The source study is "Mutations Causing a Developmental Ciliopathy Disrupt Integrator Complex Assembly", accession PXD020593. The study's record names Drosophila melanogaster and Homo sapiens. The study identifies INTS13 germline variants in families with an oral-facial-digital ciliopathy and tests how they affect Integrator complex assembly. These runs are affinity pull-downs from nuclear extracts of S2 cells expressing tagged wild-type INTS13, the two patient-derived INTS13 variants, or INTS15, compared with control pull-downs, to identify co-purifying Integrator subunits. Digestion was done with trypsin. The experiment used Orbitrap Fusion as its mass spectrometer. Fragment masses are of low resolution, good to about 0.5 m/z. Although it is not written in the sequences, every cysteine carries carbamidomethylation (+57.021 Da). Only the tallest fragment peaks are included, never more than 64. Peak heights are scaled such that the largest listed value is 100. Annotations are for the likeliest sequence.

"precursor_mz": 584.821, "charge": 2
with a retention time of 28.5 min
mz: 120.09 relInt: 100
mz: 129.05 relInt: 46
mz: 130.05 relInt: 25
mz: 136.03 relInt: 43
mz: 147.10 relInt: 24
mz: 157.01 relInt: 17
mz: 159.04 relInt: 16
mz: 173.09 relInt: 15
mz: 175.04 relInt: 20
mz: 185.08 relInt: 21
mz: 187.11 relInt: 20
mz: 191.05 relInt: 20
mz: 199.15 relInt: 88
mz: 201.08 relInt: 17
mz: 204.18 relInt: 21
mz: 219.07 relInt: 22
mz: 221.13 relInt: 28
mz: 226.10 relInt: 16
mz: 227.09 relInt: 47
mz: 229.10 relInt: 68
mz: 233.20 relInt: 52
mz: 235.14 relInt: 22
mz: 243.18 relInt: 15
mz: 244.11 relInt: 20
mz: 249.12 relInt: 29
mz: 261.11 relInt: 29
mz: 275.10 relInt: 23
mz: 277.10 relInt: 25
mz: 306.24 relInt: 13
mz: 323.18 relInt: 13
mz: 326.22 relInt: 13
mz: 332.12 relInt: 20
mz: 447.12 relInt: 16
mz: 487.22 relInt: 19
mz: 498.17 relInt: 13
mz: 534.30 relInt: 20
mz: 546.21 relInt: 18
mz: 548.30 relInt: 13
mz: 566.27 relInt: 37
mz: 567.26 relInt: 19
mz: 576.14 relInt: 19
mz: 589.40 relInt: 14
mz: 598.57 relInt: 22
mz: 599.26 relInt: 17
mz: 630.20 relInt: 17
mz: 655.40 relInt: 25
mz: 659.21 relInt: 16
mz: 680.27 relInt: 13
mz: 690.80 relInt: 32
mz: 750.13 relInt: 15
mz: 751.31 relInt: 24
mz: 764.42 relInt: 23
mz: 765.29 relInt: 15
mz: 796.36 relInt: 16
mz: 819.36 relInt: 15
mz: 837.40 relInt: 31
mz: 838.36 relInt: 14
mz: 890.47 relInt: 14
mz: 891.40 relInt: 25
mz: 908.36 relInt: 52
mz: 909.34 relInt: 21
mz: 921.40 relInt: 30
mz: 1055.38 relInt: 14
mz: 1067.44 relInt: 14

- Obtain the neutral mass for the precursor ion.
  Subtract 1.00728 from the m/z and multiply the result by 2: 1167.627 Da.

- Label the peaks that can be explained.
  y1 175.04
y4 548.30
y7 837.40
y8 908.36
y9 1055.38
b2 261.11
b3 332.12
b5 534.30
y1-H2O 157.01
y7-H2O 819.36
y8-H2O 890.47
y8-NH3 891.40
b2-H2O 243.18
a2 233.20
F immonium 120.09
y7 M+1 838.36
y8 M+1 909.34

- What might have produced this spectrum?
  {"LFASDSLFLR": "secure"}

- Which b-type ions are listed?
  b2, b3 and b5.

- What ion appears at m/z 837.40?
  m/z 837.40 is due to y7, that is, the last 7 residues (SDSLFLR), charge 1+.

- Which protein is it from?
  LD22649p (red, Q961C8, Drosophila melanogaster), residues 92 to 101.

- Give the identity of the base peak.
  The peak at m/z 120.09 is F immonium: the immonium ion of phenylalanine.